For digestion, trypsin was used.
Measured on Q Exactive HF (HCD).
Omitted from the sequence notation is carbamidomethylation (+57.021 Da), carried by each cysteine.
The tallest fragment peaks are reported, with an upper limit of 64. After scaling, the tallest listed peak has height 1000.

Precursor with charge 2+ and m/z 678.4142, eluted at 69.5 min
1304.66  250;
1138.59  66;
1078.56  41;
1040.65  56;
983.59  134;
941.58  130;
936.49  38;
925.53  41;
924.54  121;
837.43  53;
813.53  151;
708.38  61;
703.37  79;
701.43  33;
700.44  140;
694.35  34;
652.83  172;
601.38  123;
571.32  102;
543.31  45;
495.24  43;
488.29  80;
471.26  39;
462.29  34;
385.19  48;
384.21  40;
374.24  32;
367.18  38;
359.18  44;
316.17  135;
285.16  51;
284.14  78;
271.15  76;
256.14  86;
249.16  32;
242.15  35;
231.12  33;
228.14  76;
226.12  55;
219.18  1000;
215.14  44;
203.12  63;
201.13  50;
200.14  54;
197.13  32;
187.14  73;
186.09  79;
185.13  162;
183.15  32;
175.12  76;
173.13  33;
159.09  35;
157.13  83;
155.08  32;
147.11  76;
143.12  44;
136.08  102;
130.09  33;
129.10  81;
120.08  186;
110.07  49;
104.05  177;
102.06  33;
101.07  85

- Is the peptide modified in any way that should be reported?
  No, there is none to report.

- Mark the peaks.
    147.11 y1 +K
  374.24 y3 +NL
  488.29 y4 +N
  601.38 y5 +L
  700.44 y6 +V
  813.53 y7 +L
  941.58 y8 +Q
  1040.65 y9 +V
  185.13 b2 +LA
  316.17 b3 +M
  129.10 y1-H2O
  130.09 y1-NH3
  471.26 y4-NH3
  157.13 a2
  359.18 internal MVQ
  101.07 Q immonium
  104.05 M immonium

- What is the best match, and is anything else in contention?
  LAMVQLVLNNLK (prob. 0.99)

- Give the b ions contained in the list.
  b2 and b3.

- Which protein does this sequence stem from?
  DmX-like protein 1 (DMXL1, Q9Y485), residues 2492 to 2503.